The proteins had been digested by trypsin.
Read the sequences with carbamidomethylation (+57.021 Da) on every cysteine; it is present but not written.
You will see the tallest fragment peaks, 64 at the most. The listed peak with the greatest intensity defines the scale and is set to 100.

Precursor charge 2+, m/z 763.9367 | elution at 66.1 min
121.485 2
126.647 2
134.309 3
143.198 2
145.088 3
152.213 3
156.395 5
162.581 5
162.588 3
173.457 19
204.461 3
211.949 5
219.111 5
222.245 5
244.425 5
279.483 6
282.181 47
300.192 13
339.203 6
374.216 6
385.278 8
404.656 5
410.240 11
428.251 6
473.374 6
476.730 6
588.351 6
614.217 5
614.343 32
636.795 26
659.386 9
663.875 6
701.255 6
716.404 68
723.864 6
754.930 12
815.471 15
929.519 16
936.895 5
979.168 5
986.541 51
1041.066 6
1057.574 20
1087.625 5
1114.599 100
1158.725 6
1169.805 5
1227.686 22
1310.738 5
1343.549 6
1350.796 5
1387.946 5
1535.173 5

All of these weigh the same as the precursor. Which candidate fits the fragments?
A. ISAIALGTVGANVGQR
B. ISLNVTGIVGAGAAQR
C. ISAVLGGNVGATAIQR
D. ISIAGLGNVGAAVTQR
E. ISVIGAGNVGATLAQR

E (ISVIGAGNVGATLAQR). Compare the matched b and y ions: 1 for A, 3 for B, 7 for C, 1 for D and 13 for E.

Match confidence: confident, 99%
What each peak is:
m/z 282.181: b3-H2O
m/z 300.192: b3
m/z 374.216: y3
m/z 588.351: y5
m/z 614.343: y13 2+
m/z 659.386: y6
m/z 663.875: y14 2+
m/z 716.404: y7
m/z 754.930: parent-H2O 2+
m/z 815.471: y8
m/z 929.519: y9
m/z 986.541: y10
m/z 1057.574: y11
m/z 1114.599: y12
m/z 1227.686: y13